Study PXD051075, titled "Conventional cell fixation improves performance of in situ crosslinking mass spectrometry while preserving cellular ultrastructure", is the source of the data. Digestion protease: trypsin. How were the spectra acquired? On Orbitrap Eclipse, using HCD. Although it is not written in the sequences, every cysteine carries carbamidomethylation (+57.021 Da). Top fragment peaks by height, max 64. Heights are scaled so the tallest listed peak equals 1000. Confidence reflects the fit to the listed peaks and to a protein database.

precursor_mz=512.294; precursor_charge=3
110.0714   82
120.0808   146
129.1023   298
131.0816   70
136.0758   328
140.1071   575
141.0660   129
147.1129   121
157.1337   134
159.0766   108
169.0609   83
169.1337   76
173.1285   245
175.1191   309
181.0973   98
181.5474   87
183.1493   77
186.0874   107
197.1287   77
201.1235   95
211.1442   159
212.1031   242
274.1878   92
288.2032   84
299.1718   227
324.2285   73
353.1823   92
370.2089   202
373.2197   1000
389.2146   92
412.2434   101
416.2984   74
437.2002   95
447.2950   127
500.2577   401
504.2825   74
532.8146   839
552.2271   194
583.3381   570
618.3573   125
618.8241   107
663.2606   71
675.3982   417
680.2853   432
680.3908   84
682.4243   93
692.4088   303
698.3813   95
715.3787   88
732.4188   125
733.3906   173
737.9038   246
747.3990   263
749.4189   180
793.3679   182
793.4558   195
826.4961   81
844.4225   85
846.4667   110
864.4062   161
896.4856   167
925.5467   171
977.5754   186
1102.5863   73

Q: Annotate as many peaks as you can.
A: b2-NH3 = 169.06; y1 = 175.12; b2 = 186.09; b3-NH3 = 353.18; b3 = 370.21; y3 = 373.22; y9^2 = 532.81; y10^2 = 583.34; y11^2 = 675.40; int(PLRPLD) = 692.41; y6 = 698.38; y12^2 = 732.42

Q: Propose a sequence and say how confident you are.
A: ANK[Propionyl]TPLRPLDPTR
Estimated confidence: 90%
Alternative assignments: -

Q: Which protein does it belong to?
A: Eukaryotic translation initiation factor 4 gamma 1 (EIF4G1, Q04637, Homo sapiens), residues 644 to 656.

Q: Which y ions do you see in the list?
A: y1, y3, y6, y9, y10, y11 and y12.

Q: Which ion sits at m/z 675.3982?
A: The m/z 675.3982 peak is y11^2, meaning the last 11 residues (KTPLRPLDPTR), charge 2+.